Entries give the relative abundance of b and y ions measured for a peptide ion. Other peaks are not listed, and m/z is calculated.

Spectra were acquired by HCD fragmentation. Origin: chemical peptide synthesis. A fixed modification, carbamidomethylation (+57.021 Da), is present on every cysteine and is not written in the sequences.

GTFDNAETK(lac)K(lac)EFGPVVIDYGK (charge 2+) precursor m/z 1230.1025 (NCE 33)
(1423.75;53) <y12>
(1223.63;45) <y11>
(1094.59;60) <y10>
(947.52;93) <y9>
(890.50;33) <y8>
(694.38;84) <y6>
(595.31;99) <y5>
(482.22;81) <y4>
(367.20;100) <y3>
(204.13;51) <y2>
(159.08;15) <b2>
(147.11;42) <y1>

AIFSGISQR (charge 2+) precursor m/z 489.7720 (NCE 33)
(907.50;2) <y8>
(794.42;100) <y7>
(647.35;71) <y6>
(560.32;40) <y5>
(503.29;9) <y4>
(397.71;1) <y7 2+>
(390.21;15) <y3>
(332.20;3) <b3>
(303.18;3) <y2>
(185.13;24) <b2>
(175.12;25) <y1>

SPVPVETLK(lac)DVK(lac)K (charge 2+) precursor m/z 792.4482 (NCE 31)
(1399.80;9) <y11>
(1300.74;100) <y10>
(1237.67;1) <b11>
(1203.68;17) <y9>
(1138.60;2) <b10>
(1104.61;35) <y8>
(1023.57;1) <b9>
(975.57;23) <y7>
(874.52;10) <y6>
(823.46;1) <b8>
(761.44;24) <y5>
(748.93;1) <y12 2+>
(710.37;4) <b7>
(700.41;17) <y11 2+>
(650.87;69) <y10 2+>
(609.32;3) <b6>
(561.32;18) <y4>
(480.28;4) <b5>
(446.30;13) <y3>
(437.77;1) <y6 2+>
(381.21;7) <b4>
(347.23;20) <y2>
(284.16;50) <b3>
(185.09;90) <b2>
(147.11;21) <y1>

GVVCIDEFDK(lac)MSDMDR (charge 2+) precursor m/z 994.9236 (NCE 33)
(1573.65;49) <y12>
(1460.57;100) <y11>
(1345.54;48) <y10>
(1216.50;57) <y9>
(1069.43;55) <y8>
(954.40;64) <y7>
(754.29;37) <y6>
(623.25;42) <y5>
(536.21;17) <y4>
(535.22;4) <y8 2+>
(421.19;37) <y3>
(290.15;7) <y2>
(256.17;31) <b3>
(175.12;41) <y1>
(157.10;24) <b2>

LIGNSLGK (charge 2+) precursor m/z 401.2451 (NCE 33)
(688.40;27) <y7>
(575.31;100) <y6>
(518.29;5) <y5>
(485.27;2) <b5>
(404.25;16) <y4>
(317.22;19) <y3>
(227.18;8) <b2>
(204.13;36) <y2>
(147.11;7) <y1>

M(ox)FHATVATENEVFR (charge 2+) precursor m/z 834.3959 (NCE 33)
(1520.75;3) <y13>
(1373.68;14) <y12>
(1247.54;2) <b11>
(1236.62;100) <y11>
(1165.58;94) <y10>
(1064.54;43) <y9>
(965.47;64) <y8>
(894.43;21) <y7>
(793.38;16) <y6>
(774.36;4) <b7>
(703.32;4) <b6>
(687.34;29) <y12 2+>
(664.34;11) <y5>
(604.25;7) <b5>
(503.21;10) <b4>
(432.17;39) <b3>
(421.26;8) <y3>
(322.19;4) <y2>
(175.12;14) <y1>

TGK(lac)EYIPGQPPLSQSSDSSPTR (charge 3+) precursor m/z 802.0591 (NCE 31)
(1543.73;1) <y15>
(1358.65;8) <y13>
(1261.60;9) <y12>
(1164.55;3) <y11>
(1115.53;1) <b21 2+>
(1051.47;8) <y10>
(1046.52;5) <b9>
(964.43;4) <y9>
(877.44;2) <y17 2+>
(836.37;12) <y8>
(820.90;11) <y16 2+>
(764.38;17) <b6>
(749.34;5) <y7>
(743.86;4) <y14 2+>
(679.83;100) <y13 2+>
(677.36;2) <b12 2+>
(651.30;12) <b5>
(631.30;11) <y12 2+>
(582.78;1) <y11 2+>
(572.29;1) <b10 2+>
(547.28;14) <y5>
(526.24;2) <y10 2+>
(523.76;2) <b9 2+>
(488.24;10) <b4>
(482.72;1) <y9 2+>
(373.22;7) <y3>
(359.19;8) <b3>
(175.12;14) <y1>

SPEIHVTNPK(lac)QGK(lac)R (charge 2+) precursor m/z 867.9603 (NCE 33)
(1550.83;8) <y12>
(1308.70;60) <y10>
(1171.64;72) <y9>
(1072.57;100) <y8>
(975.49;5) <b9>
(971.53;34) <y7>
(878.44;7) <b8>
(857.48;40) <y6>
(824.44;5) <y13 2+>
(764.39;10) <b7>
(711.40;5) <y11 2+>
(680.85;6) <b12 2+>
(663.35;25) <b6>
(654.85;24) <y10 2+>
(564.28;28) <b5>
(560.32;7) <y4>
(432.26;8) <y3>
(427.22;12) <b4>
(314.13;61) <b3>
(185.09;10) <b2>
(175.12;16) <y1>

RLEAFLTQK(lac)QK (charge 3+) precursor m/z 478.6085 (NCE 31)
(1159.65;1) <b9>
(1035.58;1) <y8>
(964.55;1) <y7>
(959.53;2) <b8>
(831.47;3) <b7>
(817.48;11) <y6>
(730.42;31) <b6>
(704.39;59) <y5>
(644.36;1) <b10 2+>
(617.34;100) <b5>
(603.35;22) <y4>
(580.33;2) <b9 2+>
(480.27;1) <b8 2+>
(475.29;28) <y3>
(470.27;64) <b4>
(416.24;8) <b7 2+>
(409.24;2) <y6 2+>
(399.24;14) <b3>
(365.72;1) <b6 2+>
(352.70;8) <y5 2+>
(309.17;2) <b5 2+>
(302.18;3) <y4 2+>
(275.17;7) <y2>
(270.19;3) <b2>
(235.64;1) <b4 2+>
(147.11;12) <y1>

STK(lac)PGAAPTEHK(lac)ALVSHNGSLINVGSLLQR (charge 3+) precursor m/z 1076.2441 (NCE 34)
(1878.06;12) <y18>
(1807.02;5) <y17>
(1693.93;16) <y16>
(1594.87;34) <y15>
(1507.83;18) <y14>
(1419.76;100) <y27 2+>
(1371.24;12) <y26 2+>
(1370.78;42) <y13>
(1342.73;10) <y25 2+>
(1307.21;20) <y24 2+>
(1271.69;69) <y23 2+>
(1256.73;31) <y12>
(1199.71;9) <y11>
(1172.64;10) <y21 2+>
(1112.68;11) <y10>
(1108.12;14) <y20 2+>
(1039.59;7) <y19 2+>
(999.59;28) <y9>
(939.53;6) <y18 2+>
(886.51;36) <y8>
(797.94;5) <y15 2+>
(772.47;19) <y7>
(754.42;7) <y14 2+>
(673.40;29) <y6>
(416.26;6) <y3>
(389.20;23) <b3>
(303.18;9) <y2>
(175.12;41) <y1>

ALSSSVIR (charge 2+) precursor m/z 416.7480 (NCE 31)
(761.45;2) <y7>
(648.37;100) <y6>
(561.34;27) <y5>
(545.29;1) <b6>
(474.30;10) <y4>
(446.22;1) <b5>
(387.27;3) <y3>
(324.69;1) <y6 2+>
(288.20;3) <y2>
(272.16;8) <b3>
(237.66;1) <y4 2+>
(185.13;27) <b2>
(175.12;9) <y1>

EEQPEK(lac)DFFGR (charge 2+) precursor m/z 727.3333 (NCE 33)
(1195.57;4) <y9>
(1067.52;100) <y8>
(970.46;14) <y7>
(841.42;21) <y6>
(641.30;19) <y5>
(534.26;22) <y8 2+>
(526.28;21) <y4>
(407.18;2) <b6 2+>
(387.15;4) <b3>
(379.21;9) <y3>
(259.09;6) <b2>
(232.14;11) <y2>
(175.12;10) <y1>

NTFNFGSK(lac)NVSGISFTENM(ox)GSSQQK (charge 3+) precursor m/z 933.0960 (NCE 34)
(1272.55;100) <y11>
(1125.48;17) <y10>
(895.39;22) <y8>
(636.78;21) <y11 2+>
(634.32;23) <y6>
(490.26;20) <y4>
(363.17;22) <b3>
(275.17;17) <y2>
(216.10;22) <b2>
(147.11;41) <y1>